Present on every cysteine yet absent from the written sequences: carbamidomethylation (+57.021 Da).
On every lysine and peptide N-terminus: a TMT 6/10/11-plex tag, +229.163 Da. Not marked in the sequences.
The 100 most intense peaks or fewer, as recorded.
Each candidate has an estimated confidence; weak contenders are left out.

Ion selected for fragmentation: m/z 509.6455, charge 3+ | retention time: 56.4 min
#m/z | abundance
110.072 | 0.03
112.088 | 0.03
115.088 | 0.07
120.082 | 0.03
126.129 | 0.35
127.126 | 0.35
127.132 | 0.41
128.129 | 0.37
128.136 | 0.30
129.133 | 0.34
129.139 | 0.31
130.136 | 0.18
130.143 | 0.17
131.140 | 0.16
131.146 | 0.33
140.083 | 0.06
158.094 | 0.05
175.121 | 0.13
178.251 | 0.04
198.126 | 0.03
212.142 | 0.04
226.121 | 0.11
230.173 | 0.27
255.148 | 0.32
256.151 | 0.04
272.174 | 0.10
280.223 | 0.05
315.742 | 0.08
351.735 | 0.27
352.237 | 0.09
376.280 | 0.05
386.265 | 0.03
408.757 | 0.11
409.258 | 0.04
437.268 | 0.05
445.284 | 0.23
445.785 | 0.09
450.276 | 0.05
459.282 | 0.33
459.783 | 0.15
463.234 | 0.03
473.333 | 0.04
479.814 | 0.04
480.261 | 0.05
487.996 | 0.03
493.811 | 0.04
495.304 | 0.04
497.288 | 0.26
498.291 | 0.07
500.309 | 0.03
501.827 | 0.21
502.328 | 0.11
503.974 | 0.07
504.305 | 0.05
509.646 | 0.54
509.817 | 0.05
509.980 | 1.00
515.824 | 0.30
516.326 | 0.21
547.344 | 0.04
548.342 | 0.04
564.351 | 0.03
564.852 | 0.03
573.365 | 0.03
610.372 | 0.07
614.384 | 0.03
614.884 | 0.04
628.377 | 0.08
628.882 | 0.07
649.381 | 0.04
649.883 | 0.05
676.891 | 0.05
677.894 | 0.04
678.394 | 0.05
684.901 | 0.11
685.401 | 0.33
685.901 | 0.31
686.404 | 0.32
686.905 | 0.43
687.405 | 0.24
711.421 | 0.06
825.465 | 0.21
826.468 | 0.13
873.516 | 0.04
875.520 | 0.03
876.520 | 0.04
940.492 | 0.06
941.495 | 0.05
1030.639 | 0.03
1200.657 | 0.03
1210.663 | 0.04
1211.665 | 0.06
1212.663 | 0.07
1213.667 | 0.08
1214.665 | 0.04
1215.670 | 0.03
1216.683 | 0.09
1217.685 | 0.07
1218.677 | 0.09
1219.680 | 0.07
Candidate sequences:
* KDNTLPQPR 99%
Monoisotopic mass: 1525.8982 Da; Error: +10.8 ppm; Matched intensity: 59%; Backbone bonds with an ion: 8 of 8; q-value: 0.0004; Residues whose order the peaks leave open: none
Explained peaks:
- y1, 175.121
- y2, 272.174
- y4, 497.288
- y5, 610.372
- y6, 711.421
- y7, 825.465
- y8, 940.492
- b2(2+), 351.735
- b3(2+), 408.757
- b4(2+), 459.282
- b5, 1030.639
- b5(2+), 515.824
- b6(2+), 564.351
- b7(2+), 628.377
- y1-NH3, 158.094
- y2-NH3, 255.148
- y4-NH3, 480.261
- b4-H2O(2+), 450.276
- parent-NH3(3+), 503.974
- parent(3+), 509.646
- internal-PQ-CO, 198.126
- internal-PQ, 226.121
- imm(R-NH3), 112.088
- intact tag, 230.173
- tag reporter, 126.129
- tag reporter, 127.126
- tag reporter, 127.132
- tag reporter, 128.129
- tag reporter, 128.136
- tag reporter, 129.133
- tag reporter, 129.139
- tag reporter, 130.136
- tag reporter, 130.143
- tag reporter, 131.140
- tag reporter, 131.146
- y2-NH3 M+1, 256.151
- b2(2+) M+1, 352.237
- b3(2+) M+1, 409.258
- b4(2+) M+1, 459.783
- y4 M+1, 498.291
- parent-NH3(3+) M+1, 504.305
- b5(2+) M+1, 516.326
- b6(2+) M+1, 564.852
- b7(2+) M+1, 628.882
- y7 M+1, 826.468
- y8 M+1, 941.495

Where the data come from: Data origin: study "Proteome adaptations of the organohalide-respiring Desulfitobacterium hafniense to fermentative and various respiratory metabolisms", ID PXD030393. The sample originates from Desulfitobacterium hafniense DCB-2. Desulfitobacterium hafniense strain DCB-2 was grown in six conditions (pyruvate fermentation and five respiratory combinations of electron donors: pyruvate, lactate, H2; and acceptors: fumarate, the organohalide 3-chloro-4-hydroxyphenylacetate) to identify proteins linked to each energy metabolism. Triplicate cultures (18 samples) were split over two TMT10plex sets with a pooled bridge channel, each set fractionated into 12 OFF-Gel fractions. Sample details: strain: DCB-2; material: cells; extract: OFF-Gel peptide fraction; fraction: 12. Peptides were produced with trypsin as the protease. Which instrument and fragmentation? Orbitrap Fusion Lumos and HCD.